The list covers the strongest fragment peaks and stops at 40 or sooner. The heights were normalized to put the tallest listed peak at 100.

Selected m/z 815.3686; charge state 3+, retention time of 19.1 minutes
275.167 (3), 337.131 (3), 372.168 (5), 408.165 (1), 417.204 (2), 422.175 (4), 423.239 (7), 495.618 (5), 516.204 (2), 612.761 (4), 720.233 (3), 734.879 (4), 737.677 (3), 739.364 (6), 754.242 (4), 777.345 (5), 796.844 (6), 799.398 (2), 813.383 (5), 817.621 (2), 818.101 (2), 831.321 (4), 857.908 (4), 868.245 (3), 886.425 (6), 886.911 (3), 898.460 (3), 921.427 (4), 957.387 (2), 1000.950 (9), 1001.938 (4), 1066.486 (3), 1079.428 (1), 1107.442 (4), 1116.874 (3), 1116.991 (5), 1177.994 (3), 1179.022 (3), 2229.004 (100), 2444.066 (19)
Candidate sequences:
1. TNPMC[Carbamidomethyl]AGSGTGHQGQDIRPATC[Carbamidomethyl]K [60%]
2. something else [40%]
Annotated peaks:
275.167 3 ?
337.131 3 ?
372.168 5 ?
408.165 1 ?
417.204 2 ?
422.175 4 ?
423.239 7 y(7)++
495.618 5 ?
516.204 2 ?
612.761 4 ?
720.233 3 ?
734.879 4 ?
737.677 3 ?
739.364 6 ?
754.242 4 ?
777.345 5 ?
796.844 6 ?
799.398 2 ?
813.383 5 y(15)++
817.621 2 ?
818.101 2 ?
831.321 4 ?
857.908 4 ?
868.245 3 ?
886.425 6 ?
886.911 3 ?
898.460 3 ?
921.427 4 ?
957.387 2 ?
1000.950 9 y(19)++
1001.938 4 ?
1066.486 3 y(20)++
1079.428 1 ?
1107.442 4 ?
1116.874 3 ?
1116.991 5 ?
1177.994 3 ?
1179.022 3 ?
2229.004 100 y(21)
2444.066 19 ?

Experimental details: Origin (species): Caulobacter vibrioides NA1000. Conditions of this sample: strain: NA1000; material: whole cells. Digestion enzyme: trypsin. Spectrometer: timsTOF Pro.